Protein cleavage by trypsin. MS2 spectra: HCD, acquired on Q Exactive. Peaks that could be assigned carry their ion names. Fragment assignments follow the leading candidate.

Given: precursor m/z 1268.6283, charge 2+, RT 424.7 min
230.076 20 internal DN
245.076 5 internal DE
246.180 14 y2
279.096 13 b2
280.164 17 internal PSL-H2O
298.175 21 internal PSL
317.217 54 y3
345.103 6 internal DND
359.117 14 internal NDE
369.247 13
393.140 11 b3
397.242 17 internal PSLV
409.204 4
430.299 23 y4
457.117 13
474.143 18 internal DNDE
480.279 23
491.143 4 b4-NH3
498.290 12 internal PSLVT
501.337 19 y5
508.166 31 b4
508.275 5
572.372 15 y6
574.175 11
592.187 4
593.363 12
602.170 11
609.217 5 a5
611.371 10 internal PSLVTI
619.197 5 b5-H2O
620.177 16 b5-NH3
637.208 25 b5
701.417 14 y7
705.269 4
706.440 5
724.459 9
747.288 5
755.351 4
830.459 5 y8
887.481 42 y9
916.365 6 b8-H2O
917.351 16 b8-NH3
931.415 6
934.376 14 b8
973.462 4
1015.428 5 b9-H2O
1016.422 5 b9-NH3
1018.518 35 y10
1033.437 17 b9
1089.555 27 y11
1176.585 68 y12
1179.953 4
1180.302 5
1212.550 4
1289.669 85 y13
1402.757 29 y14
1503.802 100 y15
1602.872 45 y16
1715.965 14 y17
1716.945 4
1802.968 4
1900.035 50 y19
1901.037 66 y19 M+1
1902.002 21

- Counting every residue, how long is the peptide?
  The peptide is 24 residues long.

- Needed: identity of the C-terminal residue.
  K = lysine.

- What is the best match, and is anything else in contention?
  YDNDEPSLVTILSAMGEEAAIAVK (99%)

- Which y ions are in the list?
  y2, y3, y4, y5, y6, y7, y8, y9, y10, y11, y12, y13, y14, y15, y16, y17 and y19.

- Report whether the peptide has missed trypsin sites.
  Zero.